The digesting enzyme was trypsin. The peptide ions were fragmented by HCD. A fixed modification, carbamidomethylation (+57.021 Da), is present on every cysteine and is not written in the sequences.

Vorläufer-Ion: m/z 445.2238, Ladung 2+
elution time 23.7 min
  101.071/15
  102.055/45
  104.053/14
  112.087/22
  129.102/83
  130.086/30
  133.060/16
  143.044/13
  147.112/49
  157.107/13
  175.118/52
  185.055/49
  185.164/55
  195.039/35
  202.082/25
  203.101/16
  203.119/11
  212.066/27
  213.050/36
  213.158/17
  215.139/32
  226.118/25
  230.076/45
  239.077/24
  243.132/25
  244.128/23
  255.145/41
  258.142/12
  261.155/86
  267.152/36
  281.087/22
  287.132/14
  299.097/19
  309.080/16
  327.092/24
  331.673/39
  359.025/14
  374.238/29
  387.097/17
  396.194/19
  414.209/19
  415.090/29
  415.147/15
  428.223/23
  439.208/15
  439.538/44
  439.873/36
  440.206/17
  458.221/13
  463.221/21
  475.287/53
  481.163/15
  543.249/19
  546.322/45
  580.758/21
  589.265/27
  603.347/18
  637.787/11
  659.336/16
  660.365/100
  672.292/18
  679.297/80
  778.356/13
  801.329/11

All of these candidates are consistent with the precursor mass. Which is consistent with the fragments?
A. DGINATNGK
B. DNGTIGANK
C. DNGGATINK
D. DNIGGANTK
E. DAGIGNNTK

Option C, DNGGATINK.

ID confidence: 99%
Peaks accounted for:
y(1)-H2O: 129.102
y(1)-NH3: 130.086
y(1): 147.112
a(2): 202.082
b(2)-H2O: 212.066
b(2)-NH3: 213.050
b(2): 230.076
y(2)-NH3: 244.128
y(2): 261.155
int. GGAT: 287.132
b(4)-NH3: 327.092
y(3): 374.238
y(4): 475.287
y(5): 546.322
y(6): 603.347
y(7): 660.365